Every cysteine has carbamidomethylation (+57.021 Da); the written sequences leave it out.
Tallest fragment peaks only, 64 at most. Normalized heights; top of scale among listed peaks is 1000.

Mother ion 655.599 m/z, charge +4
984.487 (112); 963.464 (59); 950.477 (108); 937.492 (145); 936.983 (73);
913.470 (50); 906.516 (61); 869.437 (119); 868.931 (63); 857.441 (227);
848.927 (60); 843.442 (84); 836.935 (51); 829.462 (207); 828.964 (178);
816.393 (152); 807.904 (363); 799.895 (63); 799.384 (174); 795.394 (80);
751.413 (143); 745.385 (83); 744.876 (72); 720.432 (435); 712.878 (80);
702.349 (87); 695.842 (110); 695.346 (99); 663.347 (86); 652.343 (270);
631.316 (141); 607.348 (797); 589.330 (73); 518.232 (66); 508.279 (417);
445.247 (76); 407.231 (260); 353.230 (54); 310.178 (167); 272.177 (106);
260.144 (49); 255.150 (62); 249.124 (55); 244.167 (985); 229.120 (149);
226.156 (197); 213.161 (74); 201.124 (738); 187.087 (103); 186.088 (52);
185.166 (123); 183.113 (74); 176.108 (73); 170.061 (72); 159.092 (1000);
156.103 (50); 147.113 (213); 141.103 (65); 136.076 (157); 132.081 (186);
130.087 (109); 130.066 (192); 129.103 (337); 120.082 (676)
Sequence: KMEEIANFPVRPSDVWIVTYPK
Confidence in the match: confident
Modifications: none
Calculated mass: 2618.3567 Da
Intensity explained: 76%
Backbone bonds with an ion: 14 of 21
Source protein: Sulfotransferase 4A1 (SULT4A1, Q9BR01)
Protein positions: 34-55
Precursor neutral mass: 2618.367 Da
Order not shown by the fragments: K1-M2, P9-D14
Ions assigned:
120.082 → immonium F
129.103 → y1-H2O
130.087 → y1-NH3
136.076 → immonium Y
147.113 → y1
159.092 → immonium W
183.113 → int VT-H2O
185.166 → int IV-CO
186.088 → int AN
201.124 → int VT
213.161 → int IV
226.156 → y2-H2O
244.167 → y2
260.144 → b2
353.230 → int PVR
407.231 → y3
445.247 → y7-NH3++
508.279 → y4
518.232 → b4
607.348 → y5
631.316 → b5
652.343 → int PVRPSD
702.349 → b6
720.432 → y6
799.384 → b14-NH3++
807.904 → b14++
816.393 → b7
828.964 → y14++
829.462 → y14++ isotope
848.927 → b15-NH3++
857.441 → b15++
906.516 → y7
950.477 → b16++
963.464 → b8

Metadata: Origin (species): Homo sapiens. For these spectra the fragmentation method was HCD.